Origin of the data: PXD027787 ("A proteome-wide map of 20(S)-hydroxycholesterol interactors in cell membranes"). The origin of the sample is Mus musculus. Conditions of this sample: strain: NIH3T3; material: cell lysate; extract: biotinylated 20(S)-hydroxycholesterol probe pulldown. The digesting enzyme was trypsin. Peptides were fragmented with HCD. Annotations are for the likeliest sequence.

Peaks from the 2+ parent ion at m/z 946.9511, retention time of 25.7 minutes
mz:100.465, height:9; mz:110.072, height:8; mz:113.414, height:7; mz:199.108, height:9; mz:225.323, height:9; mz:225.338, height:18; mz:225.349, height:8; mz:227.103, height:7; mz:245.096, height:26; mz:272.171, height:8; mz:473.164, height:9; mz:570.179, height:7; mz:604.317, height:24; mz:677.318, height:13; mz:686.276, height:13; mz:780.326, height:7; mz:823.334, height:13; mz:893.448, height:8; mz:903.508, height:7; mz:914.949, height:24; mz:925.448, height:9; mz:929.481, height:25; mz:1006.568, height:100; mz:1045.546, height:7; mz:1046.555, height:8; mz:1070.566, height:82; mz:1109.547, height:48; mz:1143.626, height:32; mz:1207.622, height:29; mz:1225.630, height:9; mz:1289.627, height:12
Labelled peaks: {"110.07": "imm H", "272.17": "y2", "473.16": "b4", "570.18": "b5-NH3", "604.32": "y10^2", "686.28": "b6", "823.33": "b7", "914.95": "p-CH4SO^2", "1006.57": "y9-CH4SO", "1070.57": "y9", "1143.63": "y10-CH4SO", "1207.62": "y10"}
Possible sequences:
#1 [Carbamyl]-GDQENVHPDVM[Oxidation]LVQPR [speculative, 25%]